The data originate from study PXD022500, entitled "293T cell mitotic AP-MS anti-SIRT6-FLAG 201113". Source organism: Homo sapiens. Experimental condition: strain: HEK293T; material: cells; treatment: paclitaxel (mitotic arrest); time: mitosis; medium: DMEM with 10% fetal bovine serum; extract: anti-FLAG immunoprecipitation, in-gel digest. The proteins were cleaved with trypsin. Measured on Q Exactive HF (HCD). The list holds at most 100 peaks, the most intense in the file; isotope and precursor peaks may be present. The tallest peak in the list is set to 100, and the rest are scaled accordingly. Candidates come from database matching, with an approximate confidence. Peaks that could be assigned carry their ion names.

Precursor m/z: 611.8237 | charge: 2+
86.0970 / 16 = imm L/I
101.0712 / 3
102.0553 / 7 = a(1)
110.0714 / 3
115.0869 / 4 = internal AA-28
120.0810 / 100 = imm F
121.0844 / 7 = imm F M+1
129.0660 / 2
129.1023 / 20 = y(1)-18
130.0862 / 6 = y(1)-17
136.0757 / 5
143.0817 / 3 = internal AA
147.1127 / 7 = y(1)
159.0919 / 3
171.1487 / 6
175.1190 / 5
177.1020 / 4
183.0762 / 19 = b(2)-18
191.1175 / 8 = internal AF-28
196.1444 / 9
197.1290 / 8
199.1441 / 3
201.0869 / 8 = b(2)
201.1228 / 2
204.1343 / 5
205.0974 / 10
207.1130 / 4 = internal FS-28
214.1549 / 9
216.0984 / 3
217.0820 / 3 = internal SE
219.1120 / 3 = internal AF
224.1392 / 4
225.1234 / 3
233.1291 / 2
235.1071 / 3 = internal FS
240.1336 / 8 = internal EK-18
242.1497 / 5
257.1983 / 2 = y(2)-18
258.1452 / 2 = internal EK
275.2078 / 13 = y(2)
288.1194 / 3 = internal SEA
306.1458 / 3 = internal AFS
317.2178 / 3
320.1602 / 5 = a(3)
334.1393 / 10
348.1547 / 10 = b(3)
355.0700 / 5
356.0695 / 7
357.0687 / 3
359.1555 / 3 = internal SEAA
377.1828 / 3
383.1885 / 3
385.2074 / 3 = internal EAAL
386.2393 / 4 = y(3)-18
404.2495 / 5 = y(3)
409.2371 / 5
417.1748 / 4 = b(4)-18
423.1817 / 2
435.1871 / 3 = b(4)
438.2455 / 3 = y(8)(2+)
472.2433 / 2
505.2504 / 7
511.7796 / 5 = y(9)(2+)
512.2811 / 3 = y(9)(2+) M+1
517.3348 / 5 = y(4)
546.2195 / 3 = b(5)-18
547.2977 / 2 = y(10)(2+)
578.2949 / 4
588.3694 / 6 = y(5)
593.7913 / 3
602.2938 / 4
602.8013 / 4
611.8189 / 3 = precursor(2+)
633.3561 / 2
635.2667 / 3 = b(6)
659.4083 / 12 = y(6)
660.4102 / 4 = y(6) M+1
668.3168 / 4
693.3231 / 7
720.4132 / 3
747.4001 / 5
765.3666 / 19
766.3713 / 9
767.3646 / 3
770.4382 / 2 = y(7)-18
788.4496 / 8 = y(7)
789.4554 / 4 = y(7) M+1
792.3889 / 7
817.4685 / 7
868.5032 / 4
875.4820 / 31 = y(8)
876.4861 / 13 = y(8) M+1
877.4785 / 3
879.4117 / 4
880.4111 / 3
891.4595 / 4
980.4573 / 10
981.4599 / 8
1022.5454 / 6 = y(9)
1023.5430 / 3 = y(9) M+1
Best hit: [Acetyl]-SAFSEAALEKK
Confidence: 90%
Monoisotopic mass: 1221.6241 Da
Share of listed intensity explained: 61%
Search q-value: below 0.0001
Protein: Regulation of nuclear pre-mRNA domain-containing protein 1A (RPRD1A, Q96P16)
Neutral mass: 1221.633 Da
Residues the ladder does not order: none